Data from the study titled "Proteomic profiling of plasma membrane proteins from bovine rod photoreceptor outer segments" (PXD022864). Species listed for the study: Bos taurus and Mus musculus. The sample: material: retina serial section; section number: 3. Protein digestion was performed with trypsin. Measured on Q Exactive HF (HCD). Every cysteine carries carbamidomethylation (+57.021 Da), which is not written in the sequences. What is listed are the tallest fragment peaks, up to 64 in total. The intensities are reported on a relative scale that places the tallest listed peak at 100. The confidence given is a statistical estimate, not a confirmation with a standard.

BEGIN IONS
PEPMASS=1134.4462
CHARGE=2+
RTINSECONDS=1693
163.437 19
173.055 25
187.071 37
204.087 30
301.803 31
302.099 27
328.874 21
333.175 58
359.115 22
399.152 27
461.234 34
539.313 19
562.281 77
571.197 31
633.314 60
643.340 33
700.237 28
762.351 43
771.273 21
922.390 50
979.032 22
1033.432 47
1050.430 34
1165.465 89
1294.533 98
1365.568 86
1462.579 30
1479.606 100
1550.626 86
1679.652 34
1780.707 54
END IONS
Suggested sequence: DGEGETEANAEDQCEATQGEK
Estimated probability: 99%
Competing matches: none
Mods: only the fixed ones | Chemical formula: C86H134N26O44S | Precursor error: +0.5 ppm | Intensity explained: 85% | Observed mass: 2266.878 Da
Annotated peaks: y_13 (1479.606) | y_11 (1294.533) | y_10 (1165.465) | y_12 (1365.568) | y_14 (1550.626) | y_5 (562.281) | y_6 (633.314) | y_3 (333.175) | y_16 (1780.707) | y_8 (922.390) | y_9-NH3 (1033.432) | y_7 (762.351) | GE internal (187.071) | y_9 (1050.430) | y_4 (461.234) | y_15 (1679.652) | b_6-H2O (571.197) | y_13-NH3 (1462.579) | b_7-H2O (700.237) | b_3 (302.099) | b_2 (173.055) | b_4 (359.115) | b_8-H2O (771.273)